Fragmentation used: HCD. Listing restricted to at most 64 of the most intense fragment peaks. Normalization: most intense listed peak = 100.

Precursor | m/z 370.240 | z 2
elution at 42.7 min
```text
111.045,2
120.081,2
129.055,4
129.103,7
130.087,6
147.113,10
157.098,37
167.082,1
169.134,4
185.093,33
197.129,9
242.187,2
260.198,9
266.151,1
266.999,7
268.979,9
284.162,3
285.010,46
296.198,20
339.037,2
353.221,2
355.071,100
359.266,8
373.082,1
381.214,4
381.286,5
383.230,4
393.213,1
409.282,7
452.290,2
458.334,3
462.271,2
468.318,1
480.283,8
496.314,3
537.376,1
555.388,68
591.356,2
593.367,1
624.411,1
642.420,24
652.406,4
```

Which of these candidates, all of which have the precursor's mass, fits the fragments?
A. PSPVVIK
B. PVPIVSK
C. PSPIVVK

Choice A (PSPVVIK). Looking at matched b and y ions, we get 10 for A, 4 for B and 6 for C.

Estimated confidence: probable, 90%
Competing matches: PSPVVLK [unlikely, 10%]
Assigned peaks under the best match: {"129.103": "y1-H2O", "130.087": "y1-NH3", "147.113": "y1", "157.098": "a2", "167.082": "b2-H2O", "169.134": "internal PV-CO", "185.093": "b2", "197.129": "internal PV", "242.187": "y2-H2O", "260.198": "y2", "266.151": "internal SPV-H2O", "284.162": "internal SPV", "296.198": "internal PVV", "353.221": "a4", "359.266": "y3", "381.214": "b4", "383.230": "internal SPVV", "409.282": "internal PVVI", "452.290": "a5", "458.334": "y4", "462.271": "b5-H2O", "480.283": "b5", "555.388": "y5", "593.367": "b6", "624.411": "y6-H2O", "642.420": "y6"}